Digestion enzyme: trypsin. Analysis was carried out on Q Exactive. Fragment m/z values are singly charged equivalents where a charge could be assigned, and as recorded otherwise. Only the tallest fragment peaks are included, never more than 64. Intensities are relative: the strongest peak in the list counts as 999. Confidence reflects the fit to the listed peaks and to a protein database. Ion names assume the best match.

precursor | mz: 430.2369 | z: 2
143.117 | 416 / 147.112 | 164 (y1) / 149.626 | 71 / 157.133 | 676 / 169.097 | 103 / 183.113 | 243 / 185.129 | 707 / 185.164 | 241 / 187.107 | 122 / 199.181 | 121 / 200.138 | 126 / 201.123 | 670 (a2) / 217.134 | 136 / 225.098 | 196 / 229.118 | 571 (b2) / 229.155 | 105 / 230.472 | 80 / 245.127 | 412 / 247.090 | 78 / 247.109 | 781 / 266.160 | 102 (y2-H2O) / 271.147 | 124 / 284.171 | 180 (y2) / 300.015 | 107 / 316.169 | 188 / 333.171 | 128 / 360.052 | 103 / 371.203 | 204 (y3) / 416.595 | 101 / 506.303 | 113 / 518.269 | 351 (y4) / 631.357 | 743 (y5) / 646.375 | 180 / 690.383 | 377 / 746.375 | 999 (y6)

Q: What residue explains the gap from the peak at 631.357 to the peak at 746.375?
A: The residue matching the gap of 115.018 is aspartate (D), residue mass 115.027.

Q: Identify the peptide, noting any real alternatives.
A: LDLFSHK - very high

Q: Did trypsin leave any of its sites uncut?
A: The peptide contains none.

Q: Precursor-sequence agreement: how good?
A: The calculated value is m/z 430.2373, and the resulting error is -0.8 ppm.

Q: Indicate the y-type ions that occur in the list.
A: y1, y2, y3, y4, y5 and y6.

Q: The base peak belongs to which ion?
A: That peak, m/z 746.375, is y6: the last 6 residues (DLFSHK), charge 1+.